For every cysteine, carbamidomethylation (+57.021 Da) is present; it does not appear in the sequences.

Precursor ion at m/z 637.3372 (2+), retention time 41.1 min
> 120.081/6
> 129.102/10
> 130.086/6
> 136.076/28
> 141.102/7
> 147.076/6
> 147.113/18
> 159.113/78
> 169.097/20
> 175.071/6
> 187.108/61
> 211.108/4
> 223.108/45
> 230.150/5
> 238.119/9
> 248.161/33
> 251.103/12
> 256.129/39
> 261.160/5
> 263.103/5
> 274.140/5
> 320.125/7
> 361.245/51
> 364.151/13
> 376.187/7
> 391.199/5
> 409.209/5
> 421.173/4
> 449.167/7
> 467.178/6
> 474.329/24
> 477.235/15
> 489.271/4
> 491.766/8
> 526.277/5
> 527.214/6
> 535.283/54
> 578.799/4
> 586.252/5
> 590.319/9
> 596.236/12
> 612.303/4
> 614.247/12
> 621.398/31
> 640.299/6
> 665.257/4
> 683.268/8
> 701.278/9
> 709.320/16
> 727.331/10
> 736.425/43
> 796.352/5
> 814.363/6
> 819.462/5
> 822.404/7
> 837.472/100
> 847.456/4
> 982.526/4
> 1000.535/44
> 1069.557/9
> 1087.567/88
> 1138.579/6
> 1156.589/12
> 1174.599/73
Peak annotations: 147.113 is y1; 248.161 is y2; 361.245 is y3; 474.329 is y4; 621.398 is y5; 736.425 is y6; 837.472 is y7; 1000.535 is y8; 1087.567 is y9; 1174.599 is y10; 187.108 is b2; 274.140 is b3; 129.102 is y1-H2O; 130.086 is y1-NH3; 230.150 is y2-H2O; 819.462 is y7-H2O; 982.526 is y8-H2O; 491.766 is y8-H2O(2+); 1069.557 is y9-H2O; 535.283 is y9-H2O(2+); 1156.589 is y10-H2O; 578.799 is y10-H2O(2+); 169.097 is b2-H2O; 256.129 is b3-H2O; 159.113 is a2; 147.076 is int. SS-CO; 175.071 is int. SS; 223.108 is int. SY-CO; 251.103 is int. SY; 261.160 is int. FI; 263.103 is int. DF; 364.151 is int. TDF; 376.187 is int. DFI; 467.178 is int. SYTD; 477.235 is int. TDFI; 489.271 is int. DFIL; 527.214 is int. YTDF; 120.081 is imm F; 136.076 is imm Y
Best match: VSSYTDFILTK, firm
Calculated mass: 1272.6602 Da
Share of listed intensity explained: 85%
Backbone bonds with an ion: 10 of 10
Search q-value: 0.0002
Precursor neutral mass: 1272.660 Da
Residues whose order the peaks leave open: none

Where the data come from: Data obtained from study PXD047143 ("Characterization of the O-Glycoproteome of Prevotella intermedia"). Sample from Prevotella intermedia ATCC 25611 = DSM 20706. The peptides result from digestion with trypsin. Fragmentation by HCD; spectra measured on Orbitrap Fusion Lumos.